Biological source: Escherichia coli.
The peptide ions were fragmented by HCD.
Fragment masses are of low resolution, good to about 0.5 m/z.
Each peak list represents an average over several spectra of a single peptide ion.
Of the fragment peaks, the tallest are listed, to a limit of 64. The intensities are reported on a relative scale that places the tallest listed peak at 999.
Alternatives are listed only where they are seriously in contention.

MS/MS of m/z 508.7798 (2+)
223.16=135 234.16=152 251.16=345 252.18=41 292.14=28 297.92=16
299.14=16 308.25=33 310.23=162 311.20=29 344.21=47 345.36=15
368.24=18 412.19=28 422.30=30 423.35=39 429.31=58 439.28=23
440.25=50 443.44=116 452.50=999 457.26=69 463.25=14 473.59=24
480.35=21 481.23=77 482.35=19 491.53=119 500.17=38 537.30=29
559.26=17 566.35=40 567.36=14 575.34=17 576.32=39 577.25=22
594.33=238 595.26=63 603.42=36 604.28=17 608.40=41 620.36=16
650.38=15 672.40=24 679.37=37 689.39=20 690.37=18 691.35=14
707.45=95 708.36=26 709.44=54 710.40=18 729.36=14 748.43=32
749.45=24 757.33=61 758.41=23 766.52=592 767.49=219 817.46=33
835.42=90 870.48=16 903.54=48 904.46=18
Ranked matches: {"IHGTANIYK": "almost certain, 99%"}
PTMs: none
Molecular formula: C46H73N13O13
Monoisotopic mass: 1015.5451 Da
Intensity explained: 74%
Matched peaks: 223.16 a2, 234.16 b2-NH3, 251.16 b2, 292.14 y2-H2O, 308.25 b3, 310.23 y2, 423.35 y3, 443.44 y8-H2O^2, 452.50 y8^2, 480.35 b5, 537.30 y4, 566.35 a6, 576.32 b6-H2O, 594.33 b6, 595.26 b6 M+1, 608.40 y5, 707.45 b7, 708.36 b7 M+1, 709.44 y6, 710.40 y6 M+1, 748.43 y7-H2O, 766.52 y7, 767.49 y7 M+1, 870.48 b8, 903.54 y8, 904.46 y8 M+1